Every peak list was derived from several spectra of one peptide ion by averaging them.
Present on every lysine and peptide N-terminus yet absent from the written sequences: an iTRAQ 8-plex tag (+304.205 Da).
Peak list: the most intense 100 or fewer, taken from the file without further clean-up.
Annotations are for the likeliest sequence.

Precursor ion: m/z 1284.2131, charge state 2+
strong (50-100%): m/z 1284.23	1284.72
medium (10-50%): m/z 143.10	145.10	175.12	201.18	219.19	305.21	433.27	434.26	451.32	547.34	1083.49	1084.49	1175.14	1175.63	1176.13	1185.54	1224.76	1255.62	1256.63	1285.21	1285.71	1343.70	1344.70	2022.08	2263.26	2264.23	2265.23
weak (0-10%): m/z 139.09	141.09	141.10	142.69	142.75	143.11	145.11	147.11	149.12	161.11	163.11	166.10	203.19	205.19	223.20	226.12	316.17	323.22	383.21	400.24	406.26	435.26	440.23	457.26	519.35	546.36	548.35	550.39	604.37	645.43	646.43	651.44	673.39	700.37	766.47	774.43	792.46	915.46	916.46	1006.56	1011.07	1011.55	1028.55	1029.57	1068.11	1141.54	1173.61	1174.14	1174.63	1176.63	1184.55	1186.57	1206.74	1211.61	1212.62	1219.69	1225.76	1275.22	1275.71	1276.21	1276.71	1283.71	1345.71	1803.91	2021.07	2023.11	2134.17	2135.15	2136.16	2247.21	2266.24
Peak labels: precursor++ M+1 at 1284.72 | precursor++ at 1284.23 | b1 at 434.26 | precursor++ M+2 at 1285.21 | y12 at 1343.70 | y12 M+1 at 1344.70 | precursor++ M+3 at 1285.71 | b2 at 547.34 | y1 at 175.12 | y16 M+1 at 2022.08 | tag ion at 305.21 | b6 at 1224.76 | b1 M+1 at 435.26 | precursor-H2O++ at 1275.22 | y8 at 915.46 | y4 at 457.26 | y17 M+1 at 2135.15 | precursor-H2O++ M+1 at 1275.71 | y12 M+2 at 1345.71 | y6 at 700.37 | y16 at 2021.07 | b5 at 792.46 | y16 M+2 at 2023.11 | b6 M+1 at 1225.76 | precursor-H2O++ M+2 at 1276.21 | b3 at 604.37 | a2 at 519.35 | y3 at 400.24 | y17 at 2134.17 | y4-NH3 at 440.23 | b6-H2O at 1206.74 | y9 at 1028.55 | y8 M+1 at 916.46 | b4-H2O at 673.39 | a1 at 406.26 | y17 M+2 at 2136.16 | b2 M+1 at 548.35 | b16-H2O at 2247.21 | precursor-H2O++ M+3 at 1276.71 | y16++ at 1011.07 | y9-NH3 at 1011.55 | b5-H2O at 774.43 | y3-NH3 at 383.21 | internal-PAF at 316.17
Peptide: EIGSTKPAFISQGWGPQR (prob. 0.99)
Chemical formula: C102[13C]14H183N31[15N]2O32
Matched intensity: 56%
Cleavages seen: 11 of 17

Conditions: The sample derives from Escherichia coli. Precursors were fragmented using HCD.